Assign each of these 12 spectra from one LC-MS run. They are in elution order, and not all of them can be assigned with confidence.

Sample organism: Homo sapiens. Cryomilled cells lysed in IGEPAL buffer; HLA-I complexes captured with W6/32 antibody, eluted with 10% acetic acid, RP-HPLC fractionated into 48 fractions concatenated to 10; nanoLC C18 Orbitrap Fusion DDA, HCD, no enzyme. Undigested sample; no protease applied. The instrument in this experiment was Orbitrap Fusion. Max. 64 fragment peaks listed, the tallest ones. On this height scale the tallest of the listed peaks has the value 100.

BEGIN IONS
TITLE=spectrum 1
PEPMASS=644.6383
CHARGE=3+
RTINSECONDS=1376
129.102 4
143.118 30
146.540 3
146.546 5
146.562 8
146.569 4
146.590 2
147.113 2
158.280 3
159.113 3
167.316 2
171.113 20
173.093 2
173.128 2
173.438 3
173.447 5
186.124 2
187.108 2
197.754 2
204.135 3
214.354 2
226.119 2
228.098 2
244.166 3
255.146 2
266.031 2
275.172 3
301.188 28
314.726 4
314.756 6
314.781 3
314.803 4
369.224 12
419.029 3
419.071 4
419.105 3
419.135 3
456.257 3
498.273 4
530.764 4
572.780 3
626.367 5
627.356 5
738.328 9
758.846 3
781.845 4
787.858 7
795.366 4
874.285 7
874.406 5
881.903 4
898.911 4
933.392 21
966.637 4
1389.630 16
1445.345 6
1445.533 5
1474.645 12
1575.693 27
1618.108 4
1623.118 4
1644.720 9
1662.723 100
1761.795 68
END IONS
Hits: unidentified

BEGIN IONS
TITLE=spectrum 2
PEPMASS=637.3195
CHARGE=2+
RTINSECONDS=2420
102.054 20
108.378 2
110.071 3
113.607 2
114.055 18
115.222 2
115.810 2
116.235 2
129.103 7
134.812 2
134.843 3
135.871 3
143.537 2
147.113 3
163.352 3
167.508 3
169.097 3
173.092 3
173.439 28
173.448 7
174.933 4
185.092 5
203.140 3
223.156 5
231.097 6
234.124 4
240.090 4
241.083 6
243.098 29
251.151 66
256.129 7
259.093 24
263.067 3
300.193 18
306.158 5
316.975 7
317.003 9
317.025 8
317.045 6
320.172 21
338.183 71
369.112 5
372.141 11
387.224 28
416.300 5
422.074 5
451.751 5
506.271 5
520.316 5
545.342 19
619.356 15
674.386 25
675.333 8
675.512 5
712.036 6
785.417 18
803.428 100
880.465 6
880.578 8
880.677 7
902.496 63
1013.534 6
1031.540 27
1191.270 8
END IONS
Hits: unidentified

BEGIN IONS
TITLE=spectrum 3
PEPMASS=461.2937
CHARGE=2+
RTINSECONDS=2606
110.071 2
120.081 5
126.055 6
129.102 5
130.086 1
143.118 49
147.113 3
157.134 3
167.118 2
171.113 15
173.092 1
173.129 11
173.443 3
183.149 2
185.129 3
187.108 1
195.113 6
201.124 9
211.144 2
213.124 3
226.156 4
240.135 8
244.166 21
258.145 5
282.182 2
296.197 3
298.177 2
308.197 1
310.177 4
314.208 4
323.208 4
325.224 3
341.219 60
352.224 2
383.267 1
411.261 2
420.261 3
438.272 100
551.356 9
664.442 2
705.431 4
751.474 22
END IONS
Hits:
#1 GLSLPLPPK (90%)
Molecular formula: C44H76N10O11
Peak identities:
  147.113 y1
  244.166 y2
  341.219 y3
  551.356 y5
  664.442 y6
  751.474 y7
  171.113 b2
  258.145 b3
  129.102 y1-H2O
  130.086 y1-NH3
  226.156 y2-H2O
  323.208 y3-H2O
  240.135 b3-H2O
  143.118 a2
  167.118 internal-PP-CO
  173.129 internal-LS-CO
  183.149 internal-LP-CO
  195.113 internal-PP
  201.124 internal-LS
  211.144 internal-LP
  296.197 internal-LSL-H2O
  298.177 internal-SLP
  308.197 internal-PLP
  314.208 internal-LSL
  411.261 internal-LSLP

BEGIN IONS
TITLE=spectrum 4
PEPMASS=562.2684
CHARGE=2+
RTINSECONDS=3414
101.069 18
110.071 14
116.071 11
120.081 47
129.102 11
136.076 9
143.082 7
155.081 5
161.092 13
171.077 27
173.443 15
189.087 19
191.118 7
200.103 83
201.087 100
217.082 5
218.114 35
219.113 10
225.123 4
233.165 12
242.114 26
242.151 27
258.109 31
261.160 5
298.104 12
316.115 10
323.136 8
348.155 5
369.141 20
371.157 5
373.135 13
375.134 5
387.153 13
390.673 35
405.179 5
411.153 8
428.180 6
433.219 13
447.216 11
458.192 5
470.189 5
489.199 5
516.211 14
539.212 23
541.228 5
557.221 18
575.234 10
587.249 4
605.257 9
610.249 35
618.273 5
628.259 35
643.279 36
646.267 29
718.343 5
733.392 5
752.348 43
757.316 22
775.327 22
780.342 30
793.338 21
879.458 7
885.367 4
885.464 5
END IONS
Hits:
#1 STAEGEAFIQA (95%)
Molecular formula: C48H74N12O19
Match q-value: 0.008
Peak identities:
  218.114 y2
  189.087 b2
  575.234 b6
  646.267 b7
  793.338 b8
  200.103 y2-H2O
  201.087 y2-NH3
  718.343 y7-NH3
  171.077 b2-H2O
  242.114 b3-H2O
  371.157 b4-H2O
  428.180 b5-H2O
  557.221 b6-H2O
  628.259 b7-H2O
  775.327 b8-H2O
  161.092 a2
  618.273 a7
  258.109 internal-AEG
  298.104 internal-EGE-H2O
  316.115 internal-EGE
  348.155 internal-EAF
  387.153 internal-AEGE
  405.179 internal-GEAF
  120.081 Imm-F

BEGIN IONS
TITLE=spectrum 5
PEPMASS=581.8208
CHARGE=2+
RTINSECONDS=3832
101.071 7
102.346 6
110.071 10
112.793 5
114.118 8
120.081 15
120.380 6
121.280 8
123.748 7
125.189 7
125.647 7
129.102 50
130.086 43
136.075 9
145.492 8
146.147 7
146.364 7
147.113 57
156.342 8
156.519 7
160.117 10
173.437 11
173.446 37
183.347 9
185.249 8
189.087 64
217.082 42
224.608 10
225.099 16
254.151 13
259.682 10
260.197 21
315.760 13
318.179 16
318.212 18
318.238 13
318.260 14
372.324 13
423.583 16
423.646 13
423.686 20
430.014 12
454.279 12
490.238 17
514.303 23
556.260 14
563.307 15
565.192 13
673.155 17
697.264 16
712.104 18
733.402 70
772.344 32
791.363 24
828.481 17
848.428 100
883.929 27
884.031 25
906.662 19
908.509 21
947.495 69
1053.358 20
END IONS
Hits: unassigned

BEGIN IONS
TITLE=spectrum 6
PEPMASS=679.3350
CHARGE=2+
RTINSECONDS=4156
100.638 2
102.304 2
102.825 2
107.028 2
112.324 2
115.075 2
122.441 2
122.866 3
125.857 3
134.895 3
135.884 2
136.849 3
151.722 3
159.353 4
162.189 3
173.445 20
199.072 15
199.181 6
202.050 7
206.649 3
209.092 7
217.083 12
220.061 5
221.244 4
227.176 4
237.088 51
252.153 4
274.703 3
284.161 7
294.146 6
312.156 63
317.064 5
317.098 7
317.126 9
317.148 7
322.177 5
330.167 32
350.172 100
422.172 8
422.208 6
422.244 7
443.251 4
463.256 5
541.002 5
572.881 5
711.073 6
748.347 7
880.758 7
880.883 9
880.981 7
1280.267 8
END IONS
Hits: no confident match

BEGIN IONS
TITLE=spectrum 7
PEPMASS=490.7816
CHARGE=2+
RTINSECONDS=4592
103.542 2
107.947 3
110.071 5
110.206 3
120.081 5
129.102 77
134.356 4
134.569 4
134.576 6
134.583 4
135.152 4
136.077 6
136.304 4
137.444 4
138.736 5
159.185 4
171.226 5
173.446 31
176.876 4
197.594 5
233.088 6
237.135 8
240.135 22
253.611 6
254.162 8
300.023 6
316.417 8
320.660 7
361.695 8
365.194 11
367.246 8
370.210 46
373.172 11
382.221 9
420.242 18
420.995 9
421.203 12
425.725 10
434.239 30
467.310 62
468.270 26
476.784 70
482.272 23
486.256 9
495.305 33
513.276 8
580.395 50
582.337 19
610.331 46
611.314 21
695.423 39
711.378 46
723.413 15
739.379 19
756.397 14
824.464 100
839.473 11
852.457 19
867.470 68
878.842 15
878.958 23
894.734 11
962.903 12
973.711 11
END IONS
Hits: no reliable match

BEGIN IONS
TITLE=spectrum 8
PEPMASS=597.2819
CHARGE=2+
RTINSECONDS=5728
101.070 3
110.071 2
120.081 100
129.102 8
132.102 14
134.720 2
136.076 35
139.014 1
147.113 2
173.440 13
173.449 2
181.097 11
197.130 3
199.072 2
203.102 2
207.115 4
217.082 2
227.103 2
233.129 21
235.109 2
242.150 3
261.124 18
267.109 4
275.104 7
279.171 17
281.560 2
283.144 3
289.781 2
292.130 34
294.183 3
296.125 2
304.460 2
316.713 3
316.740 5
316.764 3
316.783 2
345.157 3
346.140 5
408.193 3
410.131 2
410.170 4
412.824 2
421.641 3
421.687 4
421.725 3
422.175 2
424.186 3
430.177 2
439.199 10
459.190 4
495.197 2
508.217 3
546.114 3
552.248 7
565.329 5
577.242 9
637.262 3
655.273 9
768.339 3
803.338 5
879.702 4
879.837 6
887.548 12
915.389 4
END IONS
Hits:
#1 YQFSEPYFL (90%)
Molecular formula: C60H76N10O16
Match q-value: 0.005
Peak identities:
  132.102 y1
  279.171 y2
  292.130 b2
  439.199 b3
  655.273 b5
  915.389 b7
  275.104 b2-NH3
  422.175 b3-NH3
  508.217 b4-H2O
  637.262 b5-H2O
  199.072 internal-SE-H2O
  207.115 internal-FS-CO
  217.082 internal-SE
  227.103 internal-EP
  233.129 internal-PY-CO
  235.109 internal-FS
  261.124 internal-PY
  408.193 internal-PYF
  101.070 Imm-Q
  120.081 Imm-F
  136.076 Imm-Y

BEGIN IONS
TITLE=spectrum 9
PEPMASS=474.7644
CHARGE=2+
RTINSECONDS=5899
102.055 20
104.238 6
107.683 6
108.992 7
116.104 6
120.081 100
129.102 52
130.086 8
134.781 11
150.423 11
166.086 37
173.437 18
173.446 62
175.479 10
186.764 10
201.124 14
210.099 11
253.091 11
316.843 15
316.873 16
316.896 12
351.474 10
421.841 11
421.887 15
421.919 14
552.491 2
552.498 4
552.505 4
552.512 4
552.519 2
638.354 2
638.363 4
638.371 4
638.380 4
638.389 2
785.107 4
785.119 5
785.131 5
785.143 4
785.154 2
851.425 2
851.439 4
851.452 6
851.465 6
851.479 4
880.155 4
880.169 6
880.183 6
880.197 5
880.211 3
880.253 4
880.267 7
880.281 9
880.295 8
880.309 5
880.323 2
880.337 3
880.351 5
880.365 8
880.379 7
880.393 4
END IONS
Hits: unidentified

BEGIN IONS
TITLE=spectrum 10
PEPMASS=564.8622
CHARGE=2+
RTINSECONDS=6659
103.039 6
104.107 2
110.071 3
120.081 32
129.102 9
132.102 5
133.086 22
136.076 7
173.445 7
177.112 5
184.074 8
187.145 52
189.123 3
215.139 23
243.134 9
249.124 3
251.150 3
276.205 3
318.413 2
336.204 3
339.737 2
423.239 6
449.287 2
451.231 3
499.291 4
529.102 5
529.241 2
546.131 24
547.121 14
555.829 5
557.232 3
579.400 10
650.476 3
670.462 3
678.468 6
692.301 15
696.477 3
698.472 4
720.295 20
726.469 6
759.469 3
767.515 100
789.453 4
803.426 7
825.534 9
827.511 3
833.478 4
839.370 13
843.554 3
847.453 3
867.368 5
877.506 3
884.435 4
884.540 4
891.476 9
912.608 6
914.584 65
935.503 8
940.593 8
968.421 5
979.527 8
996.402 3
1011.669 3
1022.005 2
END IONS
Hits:
#1 TLFPVRLLVA (85%)
#2 something else (15%)
Molecular formula: C55H93N13O12
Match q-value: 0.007
Peak identities:
  189.123 y2
  670.462 y6
  767.515 y7
  914.584 y8
  215.139 b2
  827.511 b7
  940.593 b8
  449.287 y8-NH3^2
  187.145 a2
  912.608 a8
  579.400 internal-PVRLL
  678.468 internal-PVRLLV
  120.081 Imm-F

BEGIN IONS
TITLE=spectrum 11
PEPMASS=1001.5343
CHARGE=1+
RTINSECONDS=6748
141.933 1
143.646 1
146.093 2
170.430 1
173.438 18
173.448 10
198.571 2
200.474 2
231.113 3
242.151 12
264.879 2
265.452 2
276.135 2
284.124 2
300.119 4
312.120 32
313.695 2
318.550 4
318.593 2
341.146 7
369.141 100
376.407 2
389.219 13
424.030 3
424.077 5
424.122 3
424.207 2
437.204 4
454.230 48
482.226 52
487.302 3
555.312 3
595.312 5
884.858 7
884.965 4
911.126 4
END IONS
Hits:
#1 [Gln->pyro-Glu]-QEAGLLQFL (80%)
#2 something else (20%)
Peak identities:
  312.120 b3
  369.141 b4
  482.226 b5
  595.312 b6
  389.219 y3-H2O
  284.124 a3
  341.146 a4
  454.230 a5
  242.151 internal-LQ
  276.135 internal-QF

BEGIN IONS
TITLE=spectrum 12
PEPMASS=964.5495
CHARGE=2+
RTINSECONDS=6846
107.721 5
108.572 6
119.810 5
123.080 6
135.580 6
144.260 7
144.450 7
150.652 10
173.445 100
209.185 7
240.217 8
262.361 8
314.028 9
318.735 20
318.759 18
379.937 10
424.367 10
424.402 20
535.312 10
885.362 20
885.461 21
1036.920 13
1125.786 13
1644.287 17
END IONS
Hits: unknown